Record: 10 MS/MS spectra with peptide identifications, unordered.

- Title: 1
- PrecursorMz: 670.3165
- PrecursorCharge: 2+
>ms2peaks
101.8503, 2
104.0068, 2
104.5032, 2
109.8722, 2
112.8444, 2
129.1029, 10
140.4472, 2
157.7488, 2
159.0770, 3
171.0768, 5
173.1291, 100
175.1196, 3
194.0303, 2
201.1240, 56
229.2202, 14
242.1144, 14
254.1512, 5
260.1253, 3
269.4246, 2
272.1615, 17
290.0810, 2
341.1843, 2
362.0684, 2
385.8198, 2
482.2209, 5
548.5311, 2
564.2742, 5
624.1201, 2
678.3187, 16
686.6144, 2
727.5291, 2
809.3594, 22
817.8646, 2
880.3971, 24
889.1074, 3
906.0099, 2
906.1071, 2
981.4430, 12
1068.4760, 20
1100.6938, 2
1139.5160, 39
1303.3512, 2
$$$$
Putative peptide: TVASTAMNSQSSR [secure]
PTMs: none | Error: -1.0 ppm | Cleavages seen: 8 of 12 | Protein match: Chromosome-associated kinesin KIF4 (Kif4, P33174)
What each peak is: internal-AS = 159.0770, a2+ = 173.1291, y1+ = 175.1196, b2+ = 201.1240, internal-AST-H2O = 242.1144, b3-H2O+ = 254.1512, internal-AST = 260.1253, b3+ = 272.1615, b4-H2O+ = 341.1843, y9-H2O++ = 482.2209, y5+ = 564.2742, y6+ = 678.3187, y7+ = 809.3594, y8+ = 880.3971, y9+ = 981.4430, y10+ = 1068.4760, y11+ = 1139.5160

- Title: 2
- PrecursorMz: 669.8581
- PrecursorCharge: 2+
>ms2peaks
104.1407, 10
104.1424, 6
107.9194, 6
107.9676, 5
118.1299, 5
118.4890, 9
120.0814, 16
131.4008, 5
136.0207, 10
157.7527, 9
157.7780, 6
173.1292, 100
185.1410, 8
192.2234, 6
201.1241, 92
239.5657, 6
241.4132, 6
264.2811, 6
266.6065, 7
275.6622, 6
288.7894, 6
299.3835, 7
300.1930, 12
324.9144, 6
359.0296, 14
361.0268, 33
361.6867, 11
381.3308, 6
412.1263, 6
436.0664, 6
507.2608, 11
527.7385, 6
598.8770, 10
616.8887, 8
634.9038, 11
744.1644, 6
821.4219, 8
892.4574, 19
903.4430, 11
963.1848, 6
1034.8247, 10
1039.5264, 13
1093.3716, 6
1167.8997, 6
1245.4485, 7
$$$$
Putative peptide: SLVFANSISC(cam)IK [probable]
PTMs: carbamidomethylation on C10 | Error: +0.2 ppm | Cleavages seen: 5 of 11 | Protein match: ATP-dependent RNA helicase DDX24 (Ddx24, Q9ESV0)
What each peak is: immonium F = 120.0814, a2+ = 173.1292, b2+ = 201.1241, b3+ = 300.1930, y4+ = 507.2608, y7+ = 821.4219, y8+ = 892.4574, y9+ = 1039.5264

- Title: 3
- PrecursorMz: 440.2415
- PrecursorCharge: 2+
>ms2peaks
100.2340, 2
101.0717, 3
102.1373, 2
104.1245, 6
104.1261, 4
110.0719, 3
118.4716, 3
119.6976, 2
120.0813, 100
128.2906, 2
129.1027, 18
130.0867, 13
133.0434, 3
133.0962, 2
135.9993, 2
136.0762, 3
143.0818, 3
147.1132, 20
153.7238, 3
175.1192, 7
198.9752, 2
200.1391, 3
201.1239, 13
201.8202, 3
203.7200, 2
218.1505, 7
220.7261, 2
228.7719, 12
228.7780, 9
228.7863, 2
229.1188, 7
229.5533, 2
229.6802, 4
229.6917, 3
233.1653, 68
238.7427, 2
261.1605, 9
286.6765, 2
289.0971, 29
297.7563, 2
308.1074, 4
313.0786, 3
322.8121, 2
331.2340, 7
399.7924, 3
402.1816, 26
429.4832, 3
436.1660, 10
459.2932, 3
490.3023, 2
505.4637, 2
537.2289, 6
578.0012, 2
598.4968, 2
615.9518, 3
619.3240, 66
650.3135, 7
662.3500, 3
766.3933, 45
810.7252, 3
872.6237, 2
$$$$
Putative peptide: LFC(cam)QLAK [secure]
PTMs: carbamidomethylation on C3 | Error: +0.0 ppm | Cleavages seen: 6 of 6
What each peak is: immonium Q = 101.0717, immonium F = 120.0813, y1-H2O+ = 129.1027, y1-NH3+ = 130.0867, immonium C(cam) = 133.0434, y1+ = 147.1132, y2-H2O+ = 200.1391, y2-NH3+ = 201.1239, y2+ = 218.1505, a2+ = 233.1653, b2+ = 261.1605, internal-C(cam)Q = 289.0971, internal-FC(cam) = 308.1074, y3+ = 331.2340, internal-C(cam)QL = 402.1816, internal-FC(cam)Q = 436.1660, y4+ = 459.2932, y5+ = 619.3240, y6+ = 766.3933

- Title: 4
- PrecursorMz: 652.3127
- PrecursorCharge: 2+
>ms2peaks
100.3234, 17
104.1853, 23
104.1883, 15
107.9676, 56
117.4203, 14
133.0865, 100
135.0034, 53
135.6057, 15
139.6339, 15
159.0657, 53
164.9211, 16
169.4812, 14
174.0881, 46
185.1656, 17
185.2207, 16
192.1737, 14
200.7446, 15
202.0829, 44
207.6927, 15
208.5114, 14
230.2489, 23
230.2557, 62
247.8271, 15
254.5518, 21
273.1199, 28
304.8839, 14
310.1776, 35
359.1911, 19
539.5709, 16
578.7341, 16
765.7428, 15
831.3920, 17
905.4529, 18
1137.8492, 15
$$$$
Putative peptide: NSASLFTASDYK [probable]
PTMs: none | Error: +1.3 ppm | Cleavages seen: 4 of 11 | Protein match: Mortality factor 4-like protein 2 (Morf4l2, Q9R0Q4)
What each peak is: a2+ = 174.0881, b2+ = 202.0829, b3+ = 273.1199, y2+ = 310.1776, y7+ = 831.3920

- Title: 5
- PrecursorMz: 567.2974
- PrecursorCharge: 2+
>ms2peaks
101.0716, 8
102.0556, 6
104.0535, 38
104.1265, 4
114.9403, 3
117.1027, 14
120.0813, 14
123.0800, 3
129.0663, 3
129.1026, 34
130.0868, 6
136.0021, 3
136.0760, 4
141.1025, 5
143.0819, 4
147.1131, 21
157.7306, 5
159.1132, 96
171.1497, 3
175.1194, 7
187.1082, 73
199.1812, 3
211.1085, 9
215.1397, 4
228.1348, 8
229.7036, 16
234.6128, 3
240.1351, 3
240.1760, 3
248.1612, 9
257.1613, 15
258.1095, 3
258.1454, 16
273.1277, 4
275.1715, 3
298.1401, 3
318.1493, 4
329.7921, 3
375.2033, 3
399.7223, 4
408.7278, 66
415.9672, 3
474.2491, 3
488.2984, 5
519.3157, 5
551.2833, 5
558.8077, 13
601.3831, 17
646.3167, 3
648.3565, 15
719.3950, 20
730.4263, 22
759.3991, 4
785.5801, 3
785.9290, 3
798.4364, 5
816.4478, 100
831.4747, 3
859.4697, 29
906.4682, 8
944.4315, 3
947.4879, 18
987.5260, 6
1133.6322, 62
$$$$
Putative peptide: SVMPAEGTLTK [secure]
PTMs: none | Error: +0.4 ppm | Cleavages seen: 7 of 10 | Protein match: RNA-binding protein 34 (Rbm34, Q8C5L7)
What each peak is: immonium E = 102.0556, immonium M = 104.0535, y1-H2O+ = 129.1026, y1-NH3+ = 130.0868, y1+ = 147.1131, a2+ = 159.1132, b2+ = 187.1082, internal-TL = 215.1397, y2+ = 248.1612, internal-AEG = 258.1095, internal-PAE = 298.1401, b3+ = 318.1493, y8-H2O++ = 399.7223, y8++ = 408.7278, y9++ = 474.2491, y5+ = 519.3157, y6+ = 648.3565, y7+ = 719.3950, y8-H2O+ = 798.4364, y8+ = 816.4478, y9+ = 947.4879

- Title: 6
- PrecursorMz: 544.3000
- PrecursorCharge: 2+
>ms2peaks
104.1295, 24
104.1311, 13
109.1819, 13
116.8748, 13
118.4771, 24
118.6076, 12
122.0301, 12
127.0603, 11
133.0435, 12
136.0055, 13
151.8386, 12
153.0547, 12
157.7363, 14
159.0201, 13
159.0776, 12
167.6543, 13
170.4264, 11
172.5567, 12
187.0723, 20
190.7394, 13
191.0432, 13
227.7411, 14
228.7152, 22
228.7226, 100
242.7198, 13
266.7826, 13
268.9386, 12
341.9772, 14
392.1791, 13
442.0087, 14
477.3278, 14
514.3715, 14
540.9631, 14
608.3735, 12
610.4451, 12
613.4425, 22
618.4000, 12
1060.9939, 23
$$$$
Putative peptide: DAC(cam)QVLLLR [probable]
PTMs: carbamidomethylation on C3 | Error: -0.1 ppm | Cleavages seen: 3 of 8 | Protein match: Proton-coupled zinc antiporter SLC30A5 (Slc30a5, Q8R4H9)
What each peak is: immonium C(cam) = 133.0435, a2+ = 159.0776, b2+ = 187.0723, y4+ = 514.3715, y5+ = 613.4425

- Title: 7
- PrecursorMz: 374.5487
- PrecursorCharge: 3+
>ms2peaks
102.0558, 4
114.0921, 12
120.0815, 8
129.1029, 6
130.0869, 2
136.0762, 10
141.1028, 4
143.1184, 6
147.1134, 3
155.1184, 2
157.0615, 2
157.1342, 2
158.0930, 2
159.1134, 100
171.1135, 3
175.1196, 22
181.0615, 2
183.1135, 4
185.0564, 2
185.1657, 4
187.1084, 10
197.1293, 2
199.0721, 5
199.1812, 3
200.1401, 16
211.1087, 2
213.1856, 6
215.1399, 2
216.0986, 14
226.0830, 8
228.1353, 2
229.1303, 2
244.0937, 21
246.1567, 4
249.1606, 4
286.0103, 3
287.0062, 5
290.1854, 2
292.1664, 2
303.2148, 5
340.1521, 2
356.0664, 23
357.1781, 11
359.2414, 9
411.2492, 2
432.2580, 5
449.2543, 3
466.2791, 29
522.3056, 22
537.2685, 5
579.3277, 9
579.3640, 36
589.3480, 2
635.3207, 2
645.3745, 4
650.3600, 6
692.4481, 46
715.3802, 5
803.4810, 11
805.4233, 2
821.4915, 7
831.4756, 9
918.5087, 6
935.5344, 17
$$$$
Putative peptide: SVNELIYKR [secure]
PTMs: none | Error: +0.2 ppm | Cleavages seen: 7 of 8 | Protein match: Large ribosomal subunit protein uL30 (Rpl7, P14148)
What each peak is: immonium E = 102.0558, immonium Y = 136.0762, y1-NH3+ = 158.0930, a2+ = 159.1134, y1+ = 175.1196, b2+ = 187.1084, internal-NE-CO = 216.0986, internal-NE-H2O = 226.0830, internal-NE = 244.0937, y4++ = 290.1854, internal-YK = 292.1664, y2+ = 303.2148, internal-NEL = 357.1781, y6++ = 411.2492, y3-NH3+ = 449.2543, y3+ = 466.2791, y4+ = 579.3640, y5+ = 692.4481, y6-H2O+ = 803.4810, y6+ = 821.4915, y7-NH3+ = 918.5087, y7+ = 935.5344

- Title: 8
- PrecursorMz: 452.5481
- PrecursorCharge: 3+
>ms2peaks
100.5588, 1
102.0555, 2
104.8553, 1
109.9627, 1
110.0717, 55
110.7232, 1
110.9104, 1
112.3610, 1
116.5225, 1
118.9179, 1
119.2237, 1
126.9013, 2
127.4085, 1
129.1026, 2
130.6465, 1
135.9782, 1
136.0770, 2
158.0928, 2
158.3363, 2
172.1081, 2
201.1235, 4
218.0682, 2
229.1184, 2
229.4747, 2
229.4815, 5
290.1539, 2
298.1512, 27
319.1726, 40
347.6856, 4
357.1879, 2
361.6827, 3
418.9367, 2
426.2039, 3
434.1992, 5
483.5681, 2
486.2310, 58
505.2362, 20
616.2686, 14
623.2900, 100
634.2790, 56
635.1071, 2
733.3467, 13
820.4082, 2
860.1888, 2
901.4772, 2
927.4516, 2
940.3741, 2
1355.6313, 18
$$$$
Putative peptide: REAEHVEADSGR [secure]
PTMs: none | Error: -0.1 ppm | Cleavages seen: 7 of 11
What each peak is: immonium E = 102.0555, immonium H = 110.0717, y1-NH3+ = 158.0928, internal-VE-CO = 201.1235, internal-VE = 229.1184, y3+ = 319.1726, b3+ = 357.1879, b6++ = 361.6827, b7++ = 426.2039, y4+ = 434.1992, b4+ = 486.2310, y5+ = 505.2362, y6-H2O+ = 616.2686, b5+ = 623.2900, y6+ = 634.2790, y7+ = 733.3467, precursor+ = 1355.6313

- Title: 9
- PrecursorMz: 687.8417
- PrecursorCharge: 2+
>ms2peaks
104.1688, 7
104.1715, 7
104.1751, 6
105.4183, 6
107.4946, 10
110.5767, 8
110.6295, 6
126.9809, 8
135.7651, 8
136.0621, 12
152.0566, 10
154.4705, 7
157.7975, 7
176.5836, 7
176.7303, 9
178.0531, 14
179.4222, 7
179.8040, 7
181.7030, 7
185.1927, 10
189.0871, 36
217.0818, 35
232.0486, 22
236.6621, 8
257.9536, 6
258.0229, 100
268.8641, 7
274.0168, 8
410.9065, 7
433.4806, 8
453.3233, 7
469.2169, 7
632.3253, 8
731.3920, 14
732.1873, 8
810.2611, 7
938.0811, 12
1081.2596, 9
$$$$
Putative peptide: SEEGQLVQVEEK [probable]
PTMs: none | Error: +1.0 ppm | Cleavages seen: 3 of 11 | Protein match: ATP-binding cassette sub-family C member 5 (Abcc5, Q9R1X5)
What each peak is: a2+ = 189.0871, b2+ = 217.0818, y5+ = 632.3253, y6+ = 731.3920

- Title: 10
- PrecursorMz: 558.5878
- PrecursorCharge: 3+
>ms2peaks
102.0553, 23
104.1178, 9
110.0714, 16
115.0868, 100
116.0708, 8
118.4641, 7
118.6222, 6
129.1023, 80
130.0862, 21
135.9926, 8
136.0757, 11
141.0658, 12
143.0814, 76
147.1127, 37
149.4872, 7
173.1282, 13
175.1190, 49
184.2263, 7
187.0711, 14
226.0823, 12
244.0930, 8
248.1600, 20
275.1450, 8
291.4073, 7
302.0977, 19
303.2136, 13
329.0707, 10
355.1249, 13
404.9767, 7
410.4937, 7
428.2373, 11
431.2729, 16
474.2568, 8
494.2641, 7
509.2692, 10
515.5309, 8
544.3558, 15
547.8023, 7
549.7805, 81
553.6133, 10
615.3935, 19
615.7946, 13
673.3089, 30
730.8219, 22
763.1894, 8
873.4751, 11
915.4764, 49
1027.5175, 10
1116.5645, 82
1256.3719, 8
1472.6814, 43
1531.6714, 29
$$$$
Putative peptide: AAADDGEEPKSEPETK [secure]
PTMs: none | Error: -0.7 ppm | Cleavages seen: 8 of 15 | Protein match: DNA repair nuclease/redox regulator APEX1 (Apex1, P28352)
What each peak is: immonium E = 102.0553, a2+ = 115.0868, y2-NH3++ = 116.0708, y1-H2O+ = 129.1023, y1-NH3+ = 130.0862, b2+ = 143.0814, y1+ = 147.1127, y2+ = 248.1600, internal-ADD = 302.0977, y4+ = 474.2568, y11++ = 615.7946, y12++ = 673.3089, y13++ = 730.8219, y8+ = 915.4764, y14+ = 1531.6714

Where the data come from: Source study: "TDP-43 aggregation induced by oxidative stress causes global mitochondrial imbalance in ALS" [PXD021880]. The material is from Mus musculus. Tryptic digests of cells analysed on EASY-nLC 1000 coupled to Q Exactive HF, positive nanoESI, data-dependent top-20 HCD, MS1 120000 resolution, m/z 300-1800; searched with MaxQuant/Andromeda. The protease used was trypsin. Recorded on Q Exactive HF. Processing: isotope clusters collapsed and converted to charge 1; other peaks left as measured.